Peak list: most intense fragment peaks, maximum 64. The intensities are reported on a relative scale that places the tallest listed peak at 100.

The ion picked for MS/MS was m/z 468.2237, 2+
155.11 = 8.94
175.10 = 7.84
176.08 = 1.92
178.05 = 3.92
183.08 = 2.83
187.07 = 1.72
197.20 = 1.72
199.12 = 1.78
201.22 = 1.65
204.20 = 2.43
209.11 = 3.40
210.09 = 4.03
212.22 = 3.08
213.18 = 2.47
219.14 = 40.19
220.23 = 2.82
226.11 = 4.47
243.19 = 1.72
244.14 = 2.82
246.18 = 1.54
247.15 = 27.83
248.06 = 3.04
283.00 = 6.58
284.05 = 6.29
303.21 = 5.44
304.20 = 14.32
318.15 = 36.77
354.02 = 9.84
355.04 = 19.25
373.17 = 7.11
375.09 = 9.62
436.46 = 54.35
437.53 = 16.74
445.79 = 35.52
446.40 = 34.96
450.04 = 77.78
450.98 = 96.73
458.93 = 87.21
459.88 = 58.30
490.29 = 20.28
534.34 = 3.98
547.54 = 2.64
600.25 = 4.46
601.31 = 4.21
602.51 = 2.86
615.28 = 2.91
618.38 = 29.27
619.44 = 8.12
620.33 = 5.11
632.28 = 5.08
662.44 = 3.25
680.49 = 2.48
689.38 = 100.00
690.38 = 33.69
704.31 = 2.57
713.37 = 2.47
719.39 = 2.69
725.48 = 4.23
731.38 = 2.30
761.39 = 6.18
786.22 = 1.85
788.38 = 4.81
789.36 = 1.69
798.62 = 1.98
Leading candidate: M[+15.9949]VAQWER [0.99]
Formula: C40H62N12O12S | Theoretical neutral mass: 934.4331 Da | Precursor error: -0.3 ppm | Share of listed intensity explained: 44% | Cleavages seen: 6 of 6 | Source protein: Transcription regulatory protein SNF12 (SNF12, P53628) | Taxon: Saccharomyces cerevisiae | Precursor neutral mass: 934.433 Da
Interpreted peaks: 175.10 = y1; 219.14 = a2; 247.15 = b2; 304.20 = y2; 318.15 = b3; 458.93 = precursor-H2O²⁺; 490.29 = y3; 600.25 = y4-H2O; 615.28 = b5-NH3; 618.38 = y4; 619.44 = y4 isotope; 632.28 = b5; 689.38 = y5; 690.38 = y5 isotope; 761.39 = b6; 788.38 = y6; 789.36 = y6 isotope

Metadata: The sample comes from Saccharomyces cerevisiae. Sample conditions: material: Snf2-GFP affinity purification; extract: GFP nanobody pull-down, in-gel trypsin digest. The peptides result from digestion with trypsin. The instrument was Orbitrap Fusion. The fragment scans are low resolution (about ±0.5 m/z).